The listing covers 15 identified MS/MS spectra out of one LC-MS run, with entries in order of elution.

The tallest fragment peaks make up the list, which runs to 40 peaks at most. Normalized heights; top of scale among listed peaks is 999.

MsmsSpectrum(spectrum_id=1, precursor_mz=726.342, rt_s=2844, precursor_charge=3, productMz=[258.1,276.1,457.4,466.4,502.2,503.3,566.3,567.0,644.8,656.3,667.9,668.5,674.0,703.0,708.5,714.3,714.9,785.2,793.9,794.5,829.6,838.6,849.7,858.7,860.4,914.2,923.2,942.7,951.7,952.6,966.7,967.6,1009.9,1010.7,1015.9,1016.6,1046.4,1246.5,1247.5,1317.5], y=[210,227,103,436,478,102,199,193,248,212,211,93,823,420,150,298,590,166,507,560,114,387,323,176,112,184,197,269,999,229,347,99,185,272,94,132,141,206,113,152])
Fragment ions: y2 +EK at 276.1, y4 +PE at 502.2, y7 +KTE at 860.4, y8^2 +A at 466.4, y10^2 +AE at 566.3, y14^2 at 793.9, y15^2 +E at 858.7, y16^2 +E at 923.2, y17^2 +S at 966.7, y17^3 at 644.8, y18^2 +S at 1009.9, y18^3 at 674.0, y19^3 +S at 703.0, b10 at 1046.4, b12 +AE at 1246.5, b13 +A at 1317.5, b16^2 +KTE at 838.6, b18^2 +PE at 951.7, b19^2 +E at 1015.9, y2-H2O at 258.1, b16-H2O^2 at 829.6, b18-H2O^2 at 942.7, y6-H2O or b14-H2O^2 at 714.3, y4+i at 503.3, b12+i at 1247.5
Assignment: ASSSEEPKTEAEAKTEPEEK, 99%
Formula: C89H145N23O40
Monoisotopic mass: 2176.0019 Da
Share of listed intensity explained: 68%
Taxon: Pisum sativum
Neutral mass: 2176.004 Da

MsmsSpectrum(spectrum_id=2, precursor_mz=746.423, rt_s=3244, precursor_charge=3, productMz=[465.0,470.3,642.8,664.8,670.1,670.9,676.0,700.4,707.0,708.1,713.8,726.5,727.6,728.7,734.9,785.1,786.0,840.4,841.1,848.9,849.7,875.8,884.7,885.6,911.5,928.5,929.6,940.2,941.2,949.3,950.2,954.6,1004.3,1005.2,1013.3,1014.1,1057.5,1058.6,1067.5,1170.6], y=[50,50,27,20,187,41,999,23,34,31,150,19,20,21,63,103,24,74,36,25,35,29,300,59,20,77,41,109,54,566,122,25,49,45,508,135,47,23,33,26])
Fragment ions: y7 at 700.4, y10 +GNG at 928.5, y11 +E at 1057.5, y12 +I at 1170.6, y14^2 +EI at 707.0, y16^2 +GV at 785.1, y17^2 +Q at 848.9, y18^2 +A at 884.7, y19^2 +E at 949.3, y20^2 +K at 1013.3, y20^3 at 676.0, y21^3 +I at 713.8, b4 at 470.3, b7 +AQG at 726.5, b9 +VE at 954.6, b10 +I at 1067.5, y10-NH3 at 911.5, y19-H2O^2 at 940.2, y20-H2O^3 or y20-NH3^3 at 670.1, y10+i at 929.6, y11+i at 1058.6
Assignment: VIKEAQGVEIIEGNGGPGTIKK, 99%
Formula: C98H169N27O32
Monoisotopic mass: 2236.2427 Da
Share of listed intensity explained: 78%
Neutral mass: 2236.247 Da

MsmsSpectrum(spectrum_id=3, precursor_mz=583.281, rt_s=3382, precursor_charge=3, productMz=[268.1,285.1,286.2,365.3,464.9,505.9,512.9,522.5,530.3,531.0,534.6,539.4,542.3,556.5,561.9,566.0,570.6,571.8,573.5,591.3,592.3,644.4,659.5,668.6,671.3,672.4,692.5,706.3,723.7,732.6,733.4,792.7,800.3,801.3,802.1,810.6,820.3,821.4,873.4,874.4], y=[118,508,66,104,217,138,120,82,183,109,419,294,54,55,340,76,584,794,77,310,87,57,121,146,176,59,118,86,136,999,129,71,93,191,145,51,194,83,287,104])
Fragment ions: y3 +FAK at 365.3, y5 +PE at 591.3, y6 +D at 706.3, y7 +N at 820.3, y9^2 +EK at 539.4, y11^2 +EE at 668.6, y12^2 +K at 732.6, b2 +FH at 285.1, b4 +KE at 542.3, b5 +E at 671.3, b6 +E at 800.3, b7^2 +K at 464.9, b11^2 at 692.5, y9-H2O^2 at 530.3, b8-H2O^2 at 512.9, y13^3 or b13^3 at 534.6, b13^2 or y13^2 at 801.3, y5+i at 592.3, b5+i at 672.4, y7+i at 821.4
Assignment: FHKEEEKNDPEFAK, 99%
Formula: C78H114N20O26
Monoisotopic mass: 1746.8213 Da
Share of listed intensity explained: 56%
Neutral mass: 1746.821 Da

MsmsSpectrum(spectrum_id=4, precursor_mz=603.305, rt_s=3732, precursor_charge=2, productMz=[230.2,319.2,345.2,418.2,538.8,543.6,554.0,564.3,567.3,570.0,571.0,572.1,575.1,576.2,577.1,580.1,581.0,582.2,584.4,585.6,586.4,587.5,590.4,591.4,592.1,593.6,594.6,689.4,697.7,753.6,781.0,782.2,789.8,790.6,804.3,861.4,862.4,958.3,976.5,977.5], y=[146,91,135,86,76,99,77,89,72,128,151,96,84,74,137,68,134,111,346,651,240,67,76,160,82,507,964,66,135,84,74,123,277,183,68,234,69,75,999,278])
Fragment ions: y3 +TAK at 319.2, y4 +V at 418.2, y9 at 861.4, y10 +D at 976.5, b2 +TQ at 230.2, b3 +D at 345.2, b7 at 689.4, precursor-H2O^2 at 594.6, y9+i at 862.4, y10+i at 977.5
Assignment: TQDGGTEVVTAK, 99%
Formula: C49H84N14O21
Monoisotopic mass: 1204.5935 Da
Share of listed intensity explained: 40%
Taxon: Pisum sativum
Neutral mass: 1204.595 Da

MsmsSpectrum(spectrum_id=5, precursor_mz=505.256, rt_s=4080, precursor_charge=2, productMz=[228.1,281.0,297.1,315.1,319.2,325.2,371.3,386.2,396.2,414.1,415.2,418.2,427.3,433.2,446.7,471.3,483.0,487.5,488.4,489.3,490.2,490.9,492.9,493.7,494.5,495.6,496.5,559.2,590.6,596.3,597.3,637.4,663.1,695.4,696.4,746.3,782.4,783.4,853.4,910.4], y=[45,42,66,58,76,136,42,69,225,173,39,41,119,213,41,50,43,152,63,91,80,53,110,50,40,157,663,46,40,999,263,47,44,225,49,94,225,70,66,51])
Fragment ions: y3 +SGR at 319.2, y4 +N at 433.2, y5 +Y at 596.3, y6 +V at 695.4, y7 +S at 782.4, y8 +A at 853.4, y8^2 at 427.3, y9 +G at 910.4, b3 +VGA at 228.1, b4 +S at 315.1, b5 +V at 414.1, b4-H2O at 297.1, b5-H2O at 396.2, b6-H2O at 559.2, a5 at 386.2, precursor-H2O^2 at 496.5, y5+i at 597.3, y6+i at 696.4, y7+i at 783.4
Assignment: VGASVYNSGR, 99%
Formula: C42H68N14O15
Monoisotopic mass: 1008.4989 Da
Share of listed intensity explained: 72%
Taxon: Pisum sativum
Neutral mass: 1008.497 Da

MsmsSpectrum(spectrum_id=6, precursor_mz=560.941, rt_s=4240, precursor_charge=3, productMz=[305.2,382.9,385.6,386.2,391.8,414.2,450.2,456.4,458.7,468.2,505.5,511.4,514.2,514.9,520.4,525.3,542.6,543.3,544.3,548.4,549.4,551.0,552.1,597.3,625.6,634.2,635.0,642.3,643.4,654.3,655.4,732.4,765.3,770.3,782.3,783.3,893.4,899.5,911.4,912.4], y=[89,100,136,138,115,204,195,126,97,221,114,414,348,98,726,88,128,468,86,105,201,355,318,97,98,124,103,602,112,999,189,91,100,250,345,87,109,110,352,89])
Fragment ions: y3 +SAK at 305.2, y4 +Y at 468.2, y5 +E at 597.3, y6 +G at 654.3, y7 +Q at 782.3, y7^2 at 391.8, y8 +E at 911.4, y8^2 at 456.4, y9^2 +Q at 520.4, y11^2 +EV at 634.2, b4 at 414.2, b6 +EV at 642.3, b7 +Q at 770.3, b7^2 at 385.6, b8 +E at 899.5, b9^2 +Q at 514.2, b10^2 +G at 542.6, y7-NH3 at 765.3, y7-H2O^2 at 382.9, y8-H2O at 893.4, b5-H2O at 525.3, b9-H2O^2 at 505.5, b8^2 or y4-H2O at 450.2, b13^2 or y13-H2O^2 at 732.4, b6+i at 643.4, y6+i at 655.4, y7+i at 783.3, y8+i at 912.4
Assignment: AKDVEVQEQGEYSAK, 99%
Formula: C71H113N19O28
Monoisotopic mass: 1679.8002 Da
Share of listed intensity explained: 72%
Taxon: Pisum sativum
Neutral mass: 1679.801 Da

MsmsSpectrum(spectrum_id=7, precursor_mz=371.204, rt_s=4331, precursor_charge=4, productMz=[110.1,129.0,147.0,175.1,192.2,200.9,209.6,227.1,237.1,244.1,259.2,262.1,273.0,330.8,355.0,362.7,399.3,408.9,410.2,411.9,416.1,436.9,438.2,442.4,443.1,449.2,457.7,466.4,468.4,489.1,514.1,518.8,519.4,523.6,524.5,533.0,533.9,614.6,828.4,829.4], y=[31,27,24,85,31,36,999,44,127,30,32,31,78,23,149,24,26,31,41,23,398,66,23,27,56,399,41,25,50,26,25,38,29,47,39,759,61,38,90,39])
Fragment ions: y1 +R at 175.1, y3^2 +SR at 209.6, y6^2 +RLE at 408.9, y7^2 +D at 466.4, y10^3 +SNL at 416.1, y11^3 +V at 449.2, b2 +HV at 237.1, b4 +SN at 438.2, b7^2 +LDR at 411.9, b8^2 +L at 468.4, b9^2 +E at 533.0
Assignment: HVSNLDRLESRR, 99%
Formula: C60H104N24O20
Monoisotopic mass: 1480.7859 Da
Share of listed intensity explained: 70%
Neutral mass: 1480.787 Da

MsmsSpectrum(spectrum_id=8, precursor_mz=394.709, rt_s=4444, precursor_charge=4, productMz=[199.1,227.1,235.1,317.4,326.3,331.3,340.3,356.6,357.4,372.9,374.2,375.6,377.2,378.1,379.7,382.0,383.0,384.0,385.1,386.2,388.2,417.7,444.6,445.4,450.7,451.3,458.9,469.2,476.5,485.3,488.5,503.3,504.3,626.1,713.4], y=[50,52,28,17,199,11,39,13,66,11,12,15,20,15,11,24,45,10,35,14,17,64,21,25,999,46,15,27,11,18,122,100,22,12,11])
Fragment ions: y11^3 at 417.7, y12^3 +V at 450.7, y13^3 +L at 488.5, b2 +IL at 227.1, b3 +V at 326.3, a2 at 199.1
Assignment: ILVGNKADMDESKR, 90%
Formula: C65H114N20O23S
Monoisotopic mass: 1574.8086 Da
Share of listed intensity explained: 68%
Neutral mass: 1574.807 Da

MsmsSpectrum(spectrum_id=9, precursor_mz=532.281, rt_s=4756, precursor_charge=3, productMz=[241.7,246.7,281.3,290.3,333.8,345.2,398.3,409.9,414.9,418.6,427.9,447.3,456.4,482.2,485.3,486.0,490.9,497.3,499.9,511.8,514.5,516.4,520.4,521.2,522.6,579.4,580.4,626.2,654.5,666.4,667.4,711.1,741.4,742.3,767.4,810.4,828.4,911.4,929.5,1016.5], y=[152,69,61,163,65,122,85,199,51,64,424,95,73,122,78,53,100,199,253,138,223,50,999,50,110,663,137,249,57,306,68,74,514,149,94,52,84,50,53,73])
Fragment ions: y3 +GLR at 345.2, y4 +H at 482.2, y4^2 at 241.7, y5 +P at 579.4, y5^2 at 290.3, y6 +S at 666.4, y6^2 at 333.8, y7 +T at 767.4, y8^2 +S at 427.9, y9^2 +D at 485.3, b4 at 398.3, b5 +V at 497.3, b7 +ED at 741.4, b8 +S at 828.4, b8^2 at 414.9, b9 +T at 929.5, b10 +S at 1016.5, b13^2 +PHG at 654.5, b8-H2O at 810.4, b9-H2O at 911.4, b9-H2O^2 at 456.4, b10-H2O^2 at 499.9, y5+i at 580.4, y6+i at 667.4, b7+i at 742.3
Assignment: RGIAVEDSTSPHGLR, 99%
Formula: C66H111N23O23
Monoisotopic mass: 1593.8223 Da
Share of listed intensity explained: 62%
Taxon: Pisum sativum
Neutral mass: 1593.821 Da

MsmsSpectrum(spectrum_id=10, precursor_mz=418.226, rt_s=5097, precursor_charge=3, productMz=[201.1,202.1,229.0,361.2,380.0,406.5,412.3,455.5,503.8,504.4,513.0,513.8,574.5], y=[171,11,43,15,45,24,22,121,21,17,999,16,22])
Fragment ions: y3 +GER at 361.2, y8^2 at 455.5, y9^2 +D at 513.0, y10^3 +I at 380.0, b2 +DI at 229.0, y9-H2O^2 at 503.8, a2 at 201.1, precursor-H2O^3 at 412.3
Assignment: DIDGHLLKGER, 90%
Formula: C53H89N17O18
Monoisotopic mass: 1251.6571 Da
Share of listed intensity explained: 94%
Neutral mass: 1251.656 Da

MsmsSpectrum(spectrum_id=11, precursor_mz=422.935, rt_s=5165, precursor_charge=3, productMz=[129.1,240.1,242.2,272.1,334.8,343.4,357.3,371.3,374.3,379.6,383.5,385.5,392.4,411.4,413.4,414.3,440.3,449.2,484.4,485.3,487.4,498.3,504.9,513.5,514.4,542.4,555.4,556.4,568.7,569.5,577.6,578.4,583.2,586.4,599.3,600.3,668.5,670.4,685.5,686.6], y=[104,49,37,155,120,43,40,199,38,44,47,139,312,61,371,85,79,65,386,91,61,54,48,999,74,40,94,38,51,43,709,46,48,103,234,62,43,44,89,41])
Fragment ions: y2 +PR at 272.1, y3 +V at 371.3, y4 +I at 484.4, y5 +D at 599.3, y9^2 at 513.5, y10^2 +K at 577.6, b2 +IK at 242.2, b5 +KQG at 555.4, b6 +L at 668.5, b6^2 at 334.8, b7^2 +D at 392.4, y7^2 or y10^3 at 385.5, y4+i at 485.3, b5+i at 556.4, y5+i at 600.3
Assignment: IKKQGLDIVPR, 99%
Formula: C57H103N17O15
Monoisotopic mass: 1265.7820 Da
Share of listed intensity explained: 67%
Neutral mass: 1265.783 Da

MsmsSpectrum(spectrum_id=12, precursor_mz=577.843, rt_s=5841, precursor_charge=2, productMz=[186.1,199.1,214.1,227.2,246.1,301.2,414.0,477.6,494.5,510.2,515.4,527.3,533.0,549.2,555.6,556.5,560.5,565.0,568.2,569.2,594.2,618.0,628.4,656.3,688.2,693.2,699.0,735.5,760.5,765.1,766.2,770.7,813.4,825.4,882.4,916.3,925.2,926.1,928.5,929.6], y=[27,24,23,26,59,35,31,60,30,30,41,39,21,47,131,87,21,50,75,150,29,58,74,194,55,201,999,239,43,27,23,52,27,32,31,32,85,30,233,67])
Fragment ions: y8 at 813.4, y9 +D at 928.5, b7 at 699.0, a2 at 199.1, precursor-H2O^2 at 569.2, y9+i at 929.6
Assignment: LIDQATGVIPK, 85%
Formula: C52H91N13O16
Monoisotopic mass: 1153.6707 Da
Share of listed intensity explained: 42%
Taxon: Pisum sativum
Neutral mass: 1153.671 Da

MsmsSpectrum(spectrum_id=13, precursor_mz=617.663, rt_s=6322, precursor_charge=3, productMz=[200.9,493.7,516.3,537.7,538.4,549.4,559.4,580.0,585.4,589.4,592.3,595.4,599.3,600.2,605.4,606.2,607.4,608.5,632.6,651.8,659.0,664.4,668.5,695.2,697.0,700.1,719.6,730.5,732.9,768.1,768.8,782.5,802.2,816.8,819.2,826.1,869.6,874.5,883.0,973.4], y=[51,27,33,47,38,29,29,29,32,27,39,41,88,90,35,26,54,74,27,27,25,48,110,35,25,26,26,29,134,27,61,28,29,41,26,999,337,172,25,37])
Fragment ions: y4 at 549.4, y5 +D at 664.4, y9^2 at 559.4, y11^2 +SM at 668.5, y12^2 +E at 732.9, y14^2 +DA at 826.1, y15^2 +S at 869.6, b5 at 516.3, b12^2 at 651.8
Assignment: LSDAESMIVLKDFLNR, 99%
Formula: C81H135N21O26S
Monoisotopic mass: 1849.9608 Da
Share of listed intensity explained: 57%
Taxon: Pisum sativum
Neutral mass: 1849.967 Da

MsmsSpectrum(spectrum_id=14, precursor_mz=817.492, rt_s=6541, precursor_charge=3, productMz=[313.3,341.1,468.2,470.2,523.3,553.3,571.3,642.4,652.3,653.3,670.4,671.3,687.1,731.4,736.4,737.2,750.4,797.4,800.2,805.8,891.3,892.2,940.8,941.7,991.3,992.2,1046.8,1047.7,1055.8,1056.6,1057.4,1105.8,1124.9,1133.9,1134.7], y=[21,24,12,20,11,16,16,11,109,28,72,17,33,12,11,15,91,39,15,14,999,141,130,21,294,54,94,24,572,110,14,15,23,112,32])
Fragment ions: y13^2 at 687.1, y17^2 at 891.3, y18^2 +V at 940.8, y19^2 +T at 991.3, y20^2 +E at 1055.8, y22^2 +GV at 1133.9, b4 at 341.1, b5 +E at 470.2, b7 +TV at 670.4, y20-H2O^2 at 1046.8, b7-H2O at 652.3, b7-H2O+i at 653.3, b7+i at 671.3
Assignment: ALGVETVPVLVGPVSYLLLSKPAK, 90%
Formula: C116H196N26O31
Monoisotopic mass: 2449.4560 Da
Share of listed intensity explained: 78%
Neutral mass: 2449.454 Da

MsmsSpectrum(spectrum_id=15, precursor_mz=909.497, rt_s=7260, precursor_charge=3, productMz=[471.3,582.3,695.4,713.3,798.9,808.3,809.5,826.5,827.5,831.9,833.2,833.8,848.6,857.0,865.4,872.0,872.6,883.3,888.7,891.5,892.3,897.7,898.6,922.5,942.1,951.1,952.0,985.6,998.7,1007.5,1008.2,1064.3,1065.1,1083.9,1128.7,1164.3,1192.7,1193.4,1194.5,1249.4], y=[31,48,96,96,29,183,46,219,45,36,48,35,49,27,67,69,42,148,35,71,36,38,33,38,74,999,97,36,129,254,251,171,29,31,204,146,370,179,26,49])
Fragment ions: y15^2 at 872.0, y16^2 +T at 922.5, y17^2 +G at 951.1, y18^2 +I at 1007.5, y19^2 +I at 1064.3, y20^2 +E at 1128.7, y22^2 +GA at 1192.7, y23^2 +L at 1249.4, b6 at 471.3, b8 +EI at 713.3, b9 +I at 826.5, b10 +G at 883.3, y18-H2O^2 at 998.7, b8-H2O at 695.4, b9-H2O at 808.3, b10-H2O at 865.4, y21^2 or b23^2 at 1164.3, b9+i at 827.5
Assignment: GTALGAEIIGTFVLVYTVFSATDPKR, 90%
Formula: C126H200N30O37
Monoisotopic mass: 2725.4691 Da
Share of listed intensity explained: 72%
Neutral mass: 2725.469 Da

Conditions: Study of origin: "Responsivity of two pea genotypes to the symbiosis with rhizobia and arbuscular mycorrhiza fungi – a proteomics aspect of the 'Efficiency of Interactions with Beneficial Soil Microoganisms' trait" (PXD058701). The sample was prepared from Lathyrus oleraceus. Roots ground frozen, phenol extraction with methanol/ammonium acetate precipitation, TCEP/iodoacetamide, trypsin digestion, C18 stage-tip cleanup; label-free nanoLC (PepMap C18) DDA on LTQ-Orbitrap XL. Experimental condition: strain: k-3358 (low responsive); material: root; treatment: Rhizobium leguminosarum bv. viciae RCAM 1026 + arbuscular mycorrhizal fungi; time: 4 weeks growth; medium: non-sterile soil. Peptides were produced with trypsin as the protease. Peptides were fragmented with CID. The fragment scans are low resolution (about ±0.5 m/z).